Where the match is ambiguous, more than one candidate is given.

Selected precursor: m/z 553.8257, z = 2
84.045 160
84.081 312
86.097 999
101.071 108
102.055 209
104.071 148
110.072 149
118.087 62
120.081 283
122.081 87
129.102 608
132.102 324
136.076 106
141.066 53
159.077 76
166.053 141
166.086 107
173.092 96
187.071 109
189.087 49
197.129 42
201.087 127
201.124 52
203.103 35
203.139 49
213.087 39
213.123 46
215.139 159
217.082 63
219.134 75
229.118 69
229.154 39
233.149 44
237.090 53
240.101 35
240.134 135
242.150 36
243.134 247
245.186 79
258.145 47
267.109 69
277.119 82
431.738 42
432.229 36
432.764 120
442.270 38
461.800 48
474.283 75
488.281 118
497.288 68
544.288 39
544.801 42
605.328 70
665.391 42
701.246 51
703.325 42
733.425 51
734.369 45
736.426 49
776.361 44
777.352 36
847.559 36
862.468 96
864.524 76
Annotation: 132.102 y1+ +L, 245.186 y2+ +I, 665.391 y5+ +YEK, 736.426 y6+ +A, 864.524 y7+ +K, 432.764 y7++, 497.288 y8++ +E, 243.134 b2+ +IE, 442.270 b4+ +KA, 605.328 b5+ +Y, 734.369 b6+ +E, 862.468 b7+ +K, 431.738 b7++, 488.281 b8++ +I, 213.123 b4-NH3++, 215.139 a2+, 84.045 E-H2O immonium, 84.081 K-NH3 immonium, 86.097 L/I immonium, 102.055 E immonium, 136.076 Y immonium
Assignment: IEKAYEKIL
Chance of being right: 99%
Not ruled out: none in contention
Modified residues: none; Molecular formula: C52H87N11O15; Monoisotopic mass: 1105.6383 Da; Explained intensity: 48%; Bond coverage: 8 of 8; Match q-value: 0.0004; From protein: 26S proteasome non-ATPase regulatory subunit 8 (PSMD8, P48556); Position in protein: 275-283; Measured neutral mass: 1105.637 Da

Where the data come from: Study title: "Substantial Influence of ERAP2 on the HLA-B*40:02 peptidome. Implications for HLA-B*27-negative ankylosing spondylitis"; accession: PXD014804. The sample comes from Homo sapiens. Recorded for this sample: strain: HMy2.C1R transfected with HLA-B*40:02; material: B lymphoblastoid cells; extract: HLA class I-bound peptides (W6/32 immunoaffinity, acid elution). The peptides under study were measured in the absence of a protease digestion step. Acquisition: HCD on Q Exactive.